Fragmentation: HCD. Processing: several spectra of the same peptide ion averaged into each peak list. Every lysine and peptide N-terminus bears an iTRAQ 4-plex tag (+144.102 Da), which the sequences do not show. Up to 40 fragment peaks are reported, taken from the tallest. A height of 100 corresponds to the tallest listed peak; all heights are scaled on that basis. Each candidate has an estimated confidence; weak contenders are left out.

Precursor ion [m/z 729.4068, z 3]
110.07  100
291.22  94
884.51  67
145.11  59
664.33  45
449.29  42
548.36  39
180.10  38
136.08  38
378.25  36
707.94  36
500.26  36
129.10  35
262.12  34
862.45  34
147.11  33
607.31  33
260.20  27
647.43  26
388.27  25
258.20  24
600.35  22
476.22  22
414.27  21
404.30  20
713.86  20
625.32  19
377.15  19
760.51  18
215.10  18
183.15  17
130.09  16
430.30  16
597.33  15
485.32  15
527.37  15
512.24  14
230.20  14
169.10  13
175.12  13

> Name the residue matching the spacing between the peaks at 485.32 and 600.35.
gap=115.03; residue=aspartate (D); residue mass=115.03

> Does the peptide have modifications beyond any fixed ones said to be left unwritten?
No modifications to list.

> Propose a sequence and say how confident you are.
VLQDFDHVDNVLVVASK - high, 99%

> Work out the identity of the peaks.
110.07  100 H immonium
291.22  94 y1
884.51  67 ?
145.11  59 tag ion
664.33  45 b10²⁺
449.29  42 y3
548.36  39 y4
180.10  38 ?
136.08  38 ?
378.25  36 y2
707.94  36 ?
500.26  36 b7²⁺
129.10  35 ?
262.12  34 ?
862.45  34 b6
147.11  33 ?
607.31  33 b9²⁺
260.20  27 ?
647.43  26 y5
388.27  25 ?
258.20  24 ?
600.35  22 b4
476.22  22 ?
414.27  21 ?
404.30  20 ?
713.86  20 b11²⁺
625.32  19 ?
377.15  19 ?
760.51  18 y6
215.10  18 internal-VD
183.15  17 ?
130.09  16 ?
430.30  16 ?
597.33  15 ?
485.32  15 b3
527.37  15 ?
512.24  14 ?
230.20  14 ?
169.10  13 ?
175.12  13 ?

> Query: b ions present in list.
b3, b4, b6, b7, b9, b10 and b11.

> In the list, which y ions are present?
y1, y2, y3, y4, y5 and y6.

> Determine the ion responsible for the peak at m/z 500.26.
At m/z 500.26 the ion is b7²⁺, which denotes the first 7 residues (VLQDFDH), charge 2+.